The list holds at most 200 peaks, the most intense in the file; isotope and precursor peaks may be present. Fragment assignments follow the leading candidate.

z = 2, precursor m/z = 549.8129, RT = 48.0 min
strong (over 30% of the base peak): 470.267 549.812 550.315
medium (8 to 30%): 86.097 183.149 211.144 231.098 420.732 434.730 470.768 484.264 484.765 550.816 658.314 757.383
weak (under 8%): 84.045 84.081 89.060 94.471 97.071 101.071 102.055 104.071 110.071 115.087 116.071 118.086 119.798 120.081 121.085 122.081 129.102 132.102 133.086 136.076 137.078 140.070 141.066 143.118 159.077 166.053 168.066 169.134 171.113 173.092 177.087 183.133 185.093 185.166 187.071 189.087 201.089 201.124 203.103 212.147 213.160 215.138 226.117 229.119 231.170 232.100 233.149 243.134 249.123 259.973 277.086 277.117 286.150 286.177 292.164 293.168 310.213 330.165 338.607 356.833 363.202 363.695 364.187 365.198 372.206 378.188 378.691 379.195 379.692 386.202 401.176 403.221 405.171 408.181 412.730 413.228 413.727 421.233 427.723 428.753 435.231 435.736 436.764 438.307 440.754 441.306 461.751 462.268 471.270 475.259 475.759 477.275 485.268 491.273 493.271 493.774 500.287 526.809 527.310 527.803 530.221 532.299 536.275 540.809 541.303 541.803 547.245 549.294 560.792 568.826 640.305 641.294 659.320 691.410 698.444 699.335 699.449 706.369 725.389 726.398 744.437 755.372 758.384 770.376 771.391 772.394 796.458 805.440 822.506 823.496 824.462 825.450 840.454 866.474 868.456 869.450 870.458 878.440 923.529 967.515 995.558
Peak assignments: imm(E-H2O) (84.045); imm(K-NH3) (84.081); imm(L/I) (86.097); imm(E) (102.055); y1+ (132.102); y2-H2O+ (213.160); y2+ (231.170); b2+ (286.150); internal PLV (310.213); b6++ (378.188); b6++ isotope (378.691); b3+ (401.176); b7++ (434.730); b7++ isotope (435.231); b7++ 2nd isotope (435.736); internal KPLV (438.307); y4+ (441.306); b8-H2O++ (475.259); b8-H2O++ isotope (475.759); b8++ (484.264); b8++ isotope (484.765); b8++ 2nd isotope (485.268); b4+ (530.221); precursor-H2O++ (540.809); precursor-NH3++ (541.303); precursor-NH3++ isotope (541.803); precursor++ (549.812); precursor++ isotope (550.315); precursor++ 2nd isotope (550.816); b5-H2O+ (640.305); b5-NH3+ (641.294); b5+ (658.314); b5+ isotope (659.320); y6+ (698.444); y6+ isotope (699.449); b6+ (755.372); a7+ (840.454); b7+ (868.456); b8+ (967.515)
Best match: REDEKPLVL (confidence 99%)
PTMs: none
Chemical formula: C48H83N13O16
Monoisotopic mass: 1097.6081 Da
Explained intensity: 56%
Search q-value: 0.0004
From protein: Probable N-acetyltransferase 14 (NAT14, Q8WUY8)
Protein's organism: Homo sapiens
Stretches of unproven order: R1-E2
Likely co-fragmented peptide: TEVAYKM[+15.9949]EL (2+, m/z 550.27): b2+ (231.098); b3+ (330.165); y3+ (408.181); y4+ (536.275); y5+ (699.335); y6+ (770.376)

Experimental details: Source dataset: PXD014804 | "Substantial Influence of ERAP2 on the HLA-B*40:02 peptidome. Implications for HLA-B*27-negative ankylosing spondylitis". The sample was obtained from Homo sapiens. Recorded for this sample: strain: HMy2.C1R transfected with HLA-B*40:02; material: B lymphoblastoid cells; extract: HLA class I-bound peptides (W6/32 immunoaffinity, acid elution). Note that the peptides were measured with no protease digestion. The fragmentation method was HCD, and the measurements were made on Q Exactive.